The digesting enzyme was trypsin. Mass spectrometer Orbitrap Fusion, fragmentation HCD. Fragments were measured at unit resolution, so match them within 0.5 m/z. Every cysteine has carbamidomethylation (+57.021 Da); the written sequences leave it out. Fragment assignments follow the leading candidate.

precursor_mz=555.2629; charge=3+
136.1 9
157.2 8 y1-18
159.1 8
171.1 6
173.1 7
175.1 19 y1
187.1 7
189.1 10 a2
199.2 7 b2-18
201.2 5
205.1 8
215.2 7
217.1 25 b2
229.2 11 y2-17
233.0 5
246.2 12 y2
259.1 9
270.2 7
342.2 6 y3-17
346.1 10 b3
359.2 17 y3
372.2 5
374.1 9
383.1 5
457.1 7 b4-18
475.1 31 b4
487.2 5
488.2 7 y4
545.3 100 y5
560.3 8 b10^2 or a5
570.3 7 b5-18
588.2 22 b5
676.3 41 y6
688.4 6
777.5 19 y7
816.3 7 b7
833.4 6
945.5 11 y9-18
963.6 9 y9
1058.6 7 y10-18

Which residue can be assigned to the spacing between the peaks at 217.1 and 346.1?
gap=129.0; residue=glutamate (E); residue mass=129.0

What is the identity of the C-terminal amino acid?
It is arginine (R).

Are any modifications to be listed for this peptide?
No.

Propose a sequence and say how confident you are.
TDEEIIDATMGELAR
Confidence in the match: confident
Alternatives: -

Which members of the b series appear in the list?
b2, b3, b4, b5 and b7.

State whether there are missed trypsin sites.
Missed cleavages: none.